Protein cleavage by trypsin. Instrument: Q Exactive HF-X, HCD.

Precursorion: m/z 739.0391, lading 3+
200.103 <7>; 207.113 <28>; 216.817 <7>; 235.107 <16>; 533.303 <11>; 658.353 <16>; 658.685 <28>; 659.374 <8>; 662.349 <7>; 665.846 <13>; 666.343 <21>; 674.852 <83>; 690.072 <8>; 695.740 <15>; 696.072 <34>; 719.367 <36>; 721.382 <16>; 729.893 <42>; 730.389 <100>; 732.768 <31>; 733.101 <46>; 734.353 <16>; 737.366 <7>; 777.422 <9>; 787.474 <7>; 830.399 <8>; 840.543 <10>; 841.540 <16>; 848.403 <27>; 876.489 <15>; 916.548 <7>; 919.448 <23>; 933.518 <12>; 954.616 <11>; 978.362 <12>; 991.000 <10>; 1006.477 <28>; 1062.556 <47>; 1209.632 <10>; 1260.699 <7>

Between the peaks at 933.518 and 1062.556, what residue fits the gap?
The distance between the peaks is 129.038, which fits the residue mass of glutamate (E), 129.043.

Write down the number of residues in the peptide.
It contains 21 residues.

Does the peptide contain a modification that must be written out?
No, nothing to report.

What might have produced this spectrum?
SFVTRVSVGEFSAEGEGNSKK
Assignment confidence: confident

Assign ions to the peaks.
207.113 -> a2, 235.107 -> b2, 533.303 -> y5, 662.349 -> y6, 719.367 -> y7, 777.422 -> b7, 830.399 -> y8-H2O, 848.403 -> y8, 876.489 -> b8, 919.448 -> y9, 933.518 -> b9, 991.000 -> y19²⁺, 1006.477 -> y10, 1062.556 -> b10, 1209.632 -> b11

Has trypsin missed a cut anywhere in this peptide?
2; cleavage was missed after R5 and K20.

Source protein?
Double-stranded RNA-binding protein Staufen homolog 2 (Stau2, Q8CJ67), residues 238 to 258.

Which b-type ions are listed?
b2, b7, b8, b9, b10 and b11.